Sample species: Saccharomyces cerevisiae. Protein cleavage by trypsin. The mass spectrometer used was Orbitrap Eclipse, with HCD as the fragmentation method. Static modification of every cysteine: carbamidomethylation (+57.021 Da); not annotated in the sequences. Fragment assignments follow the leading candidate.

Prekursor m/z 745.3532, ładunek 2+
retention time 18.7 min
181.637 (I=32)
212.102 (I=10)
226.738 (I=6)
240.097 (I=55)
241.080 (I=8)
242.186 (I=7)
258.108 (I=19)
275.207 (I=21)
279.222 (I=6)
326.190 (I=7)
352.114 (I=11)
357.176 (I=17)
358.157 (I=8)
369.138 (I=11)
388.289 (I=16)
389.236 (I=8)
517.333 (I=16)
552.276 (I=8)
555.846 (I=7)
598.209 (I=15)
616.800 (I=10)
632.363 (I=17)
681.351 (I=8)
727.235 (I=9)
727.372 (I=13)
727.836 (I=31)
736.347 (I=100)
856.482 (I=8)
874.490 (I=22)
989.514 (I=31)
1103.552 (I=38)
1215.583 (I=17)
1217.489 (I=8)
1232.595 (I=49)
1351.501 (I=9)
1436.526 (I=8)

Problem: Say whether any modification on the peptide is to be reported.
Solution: No, none to report.

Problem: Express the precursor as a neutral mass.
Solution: The m/z less the proton mass (1.00728), all multiplied by 2, is 1488.692 Da.

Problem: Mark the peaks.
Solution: 240.097 [b2-H2O], 241.080 [b2-NH3], 242.186 [internal LK], 258.108 [b2], 275.207 [y2], 358.157 [internal DEL], 369.138 [b3-H2O], 388.289 [y3], 517.333 [y4], 552.276 [y9++], 598.209 [b5-H2O], 616.800 [y10++], 632.363 [y5], 736.347 [prec-H2O++], 856.482 [y7-H2O], 874.490 [y7], 989.514 [y8], 1103.552 [y9], 1215.583 [y10-NH3], 1232.595 [y10]

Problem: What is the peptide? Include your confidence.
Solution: {"EQENDELDELKK": "99%"}